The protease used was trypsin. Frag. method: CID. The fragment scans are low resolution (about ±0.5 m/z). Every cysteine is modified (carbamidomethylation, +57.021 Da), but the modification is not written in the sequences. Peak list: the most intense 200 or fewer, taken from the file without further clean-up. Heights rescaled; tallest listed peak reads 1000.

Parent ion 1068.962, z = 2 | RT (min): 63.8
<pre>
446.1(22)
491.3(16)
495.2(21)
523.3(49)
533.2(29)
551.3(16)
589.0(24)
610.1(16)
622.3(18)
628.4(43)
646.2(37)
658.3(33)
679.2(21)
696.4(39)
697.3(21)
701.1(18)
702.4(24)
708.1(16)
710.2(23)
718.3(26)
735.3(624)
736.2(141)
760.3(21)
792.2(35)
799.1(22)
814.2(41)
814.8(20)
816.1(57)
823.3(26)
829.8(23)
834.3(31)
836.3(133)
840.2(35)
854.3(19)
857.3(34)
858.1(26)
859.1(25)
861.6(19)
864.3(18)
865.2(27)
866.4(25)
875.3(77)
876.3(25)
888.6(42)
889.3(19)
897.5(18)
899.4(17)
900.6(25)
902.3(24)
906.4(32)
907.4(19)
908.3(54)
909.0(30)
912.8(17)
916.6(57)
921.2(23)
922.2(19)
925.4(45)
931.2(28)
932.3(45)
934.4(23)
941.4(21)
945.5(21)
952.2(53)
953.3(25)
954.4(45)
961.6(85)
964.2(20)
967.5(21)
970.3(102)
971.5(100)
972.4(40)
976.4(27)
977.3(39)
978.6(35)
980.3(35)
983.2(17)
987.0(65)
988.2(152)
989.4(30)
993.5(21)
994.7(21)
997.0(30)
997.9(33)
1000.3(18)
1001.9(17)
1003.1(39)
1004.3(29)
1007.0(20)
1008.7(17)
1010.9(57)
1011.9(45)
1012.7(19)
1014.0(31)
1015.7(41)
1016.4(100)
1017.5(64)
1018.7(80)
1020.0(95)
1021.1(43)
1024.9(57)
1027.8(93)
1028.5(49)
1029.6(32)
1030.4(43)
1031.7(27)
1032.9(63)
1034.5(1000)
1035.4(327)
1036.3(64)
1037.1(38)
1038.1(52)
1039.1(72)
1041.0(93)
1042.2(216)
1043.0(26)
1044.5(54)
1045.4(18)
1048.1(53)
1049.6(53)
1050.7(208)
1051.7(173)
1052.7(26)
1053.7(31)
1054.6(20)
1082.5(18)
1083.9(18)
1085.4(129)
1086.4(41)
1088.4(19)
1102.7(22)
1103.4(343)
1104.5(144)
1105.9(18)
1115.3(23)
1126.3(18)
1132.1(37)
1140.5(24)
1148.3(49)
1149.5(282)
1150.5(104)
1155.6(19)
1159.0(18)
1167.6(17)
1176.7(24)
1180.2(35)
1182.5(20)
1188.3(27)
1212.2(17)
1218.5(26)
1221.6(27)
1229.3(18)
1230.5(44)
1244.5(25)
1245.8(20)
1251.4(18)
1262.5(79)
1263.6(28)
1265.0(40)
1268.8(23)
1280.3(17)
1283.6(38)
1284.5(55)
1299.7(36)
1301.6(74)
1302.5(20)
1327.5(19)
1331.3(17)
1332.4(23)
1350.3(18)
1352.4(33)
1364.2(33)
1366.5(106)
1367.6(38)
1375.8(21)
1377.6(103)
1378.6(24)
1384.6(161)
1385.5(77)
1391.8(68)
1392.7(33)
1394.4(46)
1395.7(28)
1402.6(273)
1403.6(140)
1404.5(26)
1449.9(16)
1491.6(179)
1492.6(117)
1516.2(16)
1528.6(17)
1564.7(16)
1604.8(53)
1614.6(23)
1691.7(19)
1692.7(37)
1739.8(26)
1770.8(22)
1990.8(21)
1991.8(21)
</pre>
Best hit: N(+0.98)GDGTSLNDLDPTTPDNFDK (90%)
Modifications: deamidation on N1
Formula: C88H133N23O39
Calculated mass: 2135.9131 Da
Backbone bonds with an ion: 11 of 19
Residues whose order the peaks leave open: N1-T5, P12-T13, P15-D16, N17-D19
Fragment annotation: 446.1 b5; 523.3 y4; 533.2 b6; 646.2 b7; 718.3 y6-NH3; 735.3 y6; 736.2 y6+i; 760.3 b8; 836.3 y7; 857.3 b9-H2O; 875.3 b9; 876.3 b9+i; 970.3 b10-H2O; 1016.4 y9-H2O; 1017.5 y9-H2O+i; 1034.5 y9; 1035.4 y9+i; 1085.4 b11-H2O; 1103.4 b11; 1104.5 b11+i; 1149.5 y10; 1150.5 y10+i; 1244.5 y11-H2O; 1262.5 y11; 1263.6 y11+i; 1283.6 b13-H2O; 1284.5 b13-NH3; 1301.6 b13; 1302.5 b13+i; 1377.6 y12; 1378.6 y12+i; 1384.6 b14-H2O; 1402.6 b14; 1403.6 b14+i; 1491.6 y13; 1492.6 y13+i; 1604.8 y14; 1614.6 b16; 1990.8 b19; 1991.8 b19+i